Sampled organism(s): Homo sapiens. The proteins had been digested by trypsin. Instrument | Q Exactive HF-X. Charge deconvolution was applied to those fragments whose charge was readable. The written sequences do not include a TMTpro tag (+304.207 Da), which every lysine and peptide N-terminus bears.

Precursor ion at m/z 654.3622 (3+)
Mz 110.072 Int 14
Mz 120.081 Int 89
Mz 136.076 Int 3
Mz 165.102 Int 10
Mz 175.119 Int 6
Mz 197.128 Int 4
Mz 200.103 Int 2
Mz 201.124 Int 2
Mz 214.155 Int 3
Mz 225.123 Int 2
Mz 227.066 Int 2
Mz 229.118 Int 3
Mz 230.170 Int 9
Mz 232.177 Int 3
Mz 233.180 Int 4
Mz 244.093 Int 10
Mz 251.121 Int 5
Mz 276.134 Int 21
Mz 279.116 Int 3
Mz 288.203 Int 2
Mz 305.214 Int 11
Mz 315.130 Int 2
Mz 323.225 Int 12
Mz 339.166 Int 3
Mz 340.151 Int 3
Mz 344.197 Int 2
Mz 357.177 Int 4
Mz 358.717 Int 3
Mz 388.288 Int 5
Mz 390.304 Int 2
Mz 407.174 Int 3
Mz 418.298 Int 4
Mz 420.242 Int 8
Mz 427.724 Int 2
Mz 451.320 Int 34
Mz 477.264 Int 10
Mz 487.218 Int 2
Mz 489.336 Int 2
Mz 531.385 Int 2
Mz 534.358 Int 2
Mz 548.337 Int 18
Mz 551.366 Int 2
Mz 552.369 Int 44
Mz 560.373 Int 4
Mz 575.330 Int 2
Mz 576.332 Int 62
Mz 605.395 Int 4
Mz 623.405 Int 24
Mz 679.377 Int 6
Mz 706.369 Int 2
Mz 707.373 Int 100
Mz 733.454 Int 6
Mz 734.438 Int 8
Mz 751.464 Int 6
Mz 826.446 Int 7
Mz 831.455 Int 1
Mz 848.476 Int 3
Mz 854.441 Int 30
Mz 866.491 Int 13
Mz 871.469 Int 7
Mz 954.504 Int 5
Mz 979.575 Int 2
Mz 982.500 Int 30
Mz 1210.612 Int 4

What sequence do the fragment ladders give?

Precursor at m/z 654.3622 and 3+, hence neutral mass 1960.065 Da.

y fragments, read from the C-terminus, starting with one water and one proton (19.018):
y1 451.320: +432.302 = K(+304.21)
y2 552.369: +101.049 = T
y3 623.405: +71.036 = A
y4 751.464: +128.059 = Q
y5 866.491: +115.027 = D
y6 979.575: +113.084 = L/I
How far from the last y ion to MH+? 981.50 = a gap that this step does not resolve

In the b series, reading runs from the N-terminus and begins at a proton (1.007):
b1 420.242: +419.235 = D with the terminal +304.21
b2 477.264: +57.022 = G
b3 576.332: +99.068 = V
b4 707.373: +131.041 = M
b5 854.441: +147.068 = F
b6 982.500: +128.059 = Q
b8 1210.612: +228.112 = possibly D + L/I, or E + V, or M + P

The match is the peptide DGVMFQIDQATK. Its calculated mass is 1960.058 Da. Note that the steps do not separate L from I.

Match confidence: near certain
Marked peaks: y1 451.320 | y2 552.369 | y3 623.405 | y4 751.464 | y5 866.491 | y6 979.575 | b1 420.242 | b2 477.264 | b3 576.332 | b4 707.373 | b5 854.441 | b6 982.500 | b8 1210.612 | y2-H2O 534.358 | y3-H2O 605.395 | y4-H2O 733.454 | y4-NH3 734.438 | y5-H2O 848.476 | a3 548.337 | a4 679.377 | a5 826.446 | a6 954.504 | int. QA 200.103 | int. ID-CO 201.124 | int. ID 229.118 | int. DQ 244.093 | int. MF-CO 251.121 | int. FQ 276.134 | int. MF 279.116 | int. DQA 315.130 | int. QID 357.177 | int. MFQ 407.174 | immonium F 120.081 | cleaved tag 305.214